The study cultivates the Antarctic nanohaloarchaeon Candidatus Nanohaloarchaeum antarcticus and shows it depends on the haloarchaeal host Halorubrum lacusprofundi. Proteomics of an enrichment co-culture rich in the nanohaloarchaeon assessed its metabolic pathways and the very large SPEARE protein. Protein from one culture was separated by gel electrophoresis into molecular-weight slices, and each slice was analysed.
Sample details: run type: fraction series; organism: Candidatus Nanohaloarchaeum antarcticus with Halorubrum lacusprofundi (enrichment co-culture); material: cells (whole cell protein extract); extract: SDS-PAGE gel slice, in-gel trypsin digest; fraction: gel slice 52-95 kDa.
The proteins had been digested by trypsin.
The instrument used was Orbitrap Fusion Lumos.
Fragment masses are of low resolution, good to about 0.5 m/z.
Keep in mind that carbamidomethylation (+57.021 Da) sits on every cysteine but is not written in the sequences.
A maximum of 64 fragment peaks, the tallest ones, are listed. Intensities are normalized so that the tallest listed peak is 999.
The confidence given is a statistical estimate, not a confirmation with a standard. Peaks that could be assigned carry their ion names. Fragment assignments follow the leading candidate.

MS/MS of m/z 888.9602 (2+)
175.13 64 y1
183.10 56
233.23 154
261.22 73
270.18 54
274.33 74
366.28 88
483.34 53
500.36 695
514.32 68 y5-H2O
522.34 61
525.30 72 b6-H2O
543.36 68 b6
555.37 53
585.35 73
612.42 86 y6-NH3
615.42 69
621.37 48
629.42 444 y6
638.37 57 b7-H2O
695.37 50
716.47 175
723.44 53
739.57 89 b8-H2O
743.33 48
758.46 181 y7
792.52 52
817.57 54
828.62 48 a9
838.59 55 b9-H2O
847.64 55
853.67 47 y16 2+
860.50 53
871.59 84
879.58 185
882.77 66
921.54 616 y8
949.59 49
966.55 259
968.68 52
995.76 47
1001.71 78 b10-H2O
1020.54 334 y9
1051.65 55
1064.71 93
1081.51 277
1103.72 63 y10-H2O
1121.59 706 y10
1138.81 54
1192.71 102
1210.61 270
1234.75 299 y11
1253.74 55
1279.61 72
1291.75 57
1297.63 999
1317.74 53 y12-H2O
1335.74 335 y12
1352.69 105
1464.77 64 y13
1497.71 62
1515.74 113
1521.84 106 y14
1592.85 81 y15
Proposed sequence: ALAGETLTVYEPGTQAR
Reliability: 99%
Modifications: none
Chemical formula: C77H125N21O27
Theoretical neutral mass: 1775.9054 Da
Explained intensity: 44%
Cleavages seen: 12 of 16
Measured neutral mass: 1775.906 Da